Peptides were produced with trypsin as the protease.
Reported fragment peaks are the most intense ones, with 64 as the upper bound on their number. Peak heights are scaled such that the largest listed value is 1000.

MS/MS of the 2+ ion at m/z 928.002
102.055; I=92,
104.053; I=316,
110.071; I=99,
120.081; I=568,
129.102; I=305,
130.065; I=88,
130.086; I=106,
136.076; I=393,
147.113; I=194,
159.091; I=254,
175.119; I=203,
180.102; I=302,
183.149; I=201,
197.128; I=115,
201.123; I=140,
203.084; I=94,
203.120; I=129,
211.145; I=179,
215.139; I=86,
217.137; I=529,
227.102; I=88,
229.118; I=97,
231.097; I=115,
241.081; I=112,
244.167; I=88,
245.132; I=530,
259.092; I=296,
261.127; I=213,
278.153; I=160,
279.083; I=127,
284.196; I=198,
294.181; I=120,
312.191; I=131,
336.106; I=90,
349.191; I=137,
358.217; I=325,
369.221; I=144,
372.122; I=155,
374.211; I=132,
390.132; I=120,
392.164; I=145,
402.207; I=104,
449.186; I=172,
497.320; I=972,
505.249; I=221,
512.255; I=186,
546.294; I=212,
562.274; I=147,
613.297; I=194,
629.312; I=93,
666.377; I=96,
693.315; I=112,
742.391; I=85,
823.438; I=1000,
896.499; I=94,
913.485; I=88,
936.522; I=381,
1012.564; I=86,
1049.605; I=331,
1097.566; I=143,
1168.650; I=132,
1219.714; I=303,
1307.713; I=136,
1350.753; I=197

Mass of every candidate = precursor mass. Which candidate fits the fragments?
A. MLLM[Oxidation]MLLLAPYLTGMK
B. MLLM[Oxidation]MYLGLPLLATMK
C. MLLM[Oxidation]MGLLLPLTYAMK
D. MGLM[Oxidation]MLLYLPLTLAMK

MLLM[Oxidation]MGLLLPLTYAMK (C).

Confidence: probable, 95%
Also possible: M[Oxidation]LLMMGLLLPLTYAMK - outside chance, 5%
Marked peaks (best match): 823.44: y7, 245.13: b2, 217.14: a2, 136.08: Y immonium, 936.52: y8, 1049.61: y9, 358.22: b3, 104.05: M immonium, 129.10: y1-H2O, 1219.71: y11, 505.25: b4, 261.13: y2-NH3, 546.29: int(PLTYA), 183.15: int(LP-CO), 284.20: int(GLL), 1350.75: y12, 147.11: y1, 613.30: y5, 512.26: y4, 211.15: int(LP), 449.19: int(LM[Oxidation]MG), 278.15: y2, 392.16: int(LM[Oxidation]M), 349.19: y3, 374.21: int(LLM[Oxidation]), 312.19: int(PLT), 279.08: int(M[Oxidation]M), 294.18: int(PLT-H2O), 197.13: int(LT-H2O), 693.32: b6, 130.09: y1-NH3, 203.08: int(AM), 629.31: b6-CH4SO, 336.11: int(M[Oxidation]MG), 215.14: int(LT)